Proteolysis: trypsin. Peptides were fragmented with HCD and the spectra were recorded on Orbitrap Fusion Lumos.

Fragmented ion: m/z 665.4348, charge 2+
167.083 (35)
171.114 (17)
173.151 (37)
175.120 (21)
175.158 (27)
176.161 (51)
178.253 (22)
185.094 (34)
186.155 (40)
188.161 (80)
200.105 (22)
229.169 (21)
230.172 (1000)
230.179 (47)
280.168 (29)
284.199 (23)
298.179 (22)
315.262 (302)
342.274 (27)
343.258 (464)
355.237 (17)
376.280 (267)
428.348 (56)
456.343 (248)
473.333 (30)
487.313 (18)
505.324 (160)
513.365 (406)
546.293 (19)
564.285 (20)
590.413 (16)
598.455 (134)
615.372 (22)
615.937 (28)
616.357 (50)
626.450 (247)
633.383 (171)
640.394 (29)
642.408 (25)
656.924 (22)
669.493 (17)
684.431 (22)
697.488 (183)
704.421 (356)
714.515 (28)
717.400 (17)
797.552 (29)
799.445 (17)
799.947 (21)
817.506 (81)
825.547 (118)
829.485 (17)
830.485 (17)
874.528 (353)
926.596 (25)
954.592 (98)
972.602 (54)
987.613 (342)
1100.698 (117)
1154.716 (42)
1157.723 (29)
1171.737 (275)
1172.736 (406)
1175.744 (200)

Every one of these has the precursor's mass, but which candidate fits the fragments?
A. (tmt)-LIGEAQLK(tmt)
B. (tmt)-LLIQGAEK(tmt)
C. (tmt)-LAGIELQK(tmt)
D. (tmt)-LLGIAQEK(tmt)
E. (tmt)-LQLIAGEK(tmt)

Option D. Compare the matched b and y ions: 9 for A, 10 for B, 4 for C, 14 for D and 8 for E.

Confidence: firm
Annotated peaks:
171.114 int. LG
200.105 int. AQ
230.172 intact tag
284.199 int. LGI
315.262 a1
343.258 b1
355.237 int. LGIA
376.280 y1
428.348 a2
456.343 b2
487.313 y2-H2O
505.324 y2
513.365 b3
598.455 a4
615.372 y3-H2O
616.357 y3-NH3
626.450 b4
633.383 y3
656.924 precursor-NH3++
669.493 a5
697.488 b5
704.421 y4
797.552 a6
817.506 y5
825.547 b6
874.528 y6
926.596 a7
954.592 b7
987.613 y7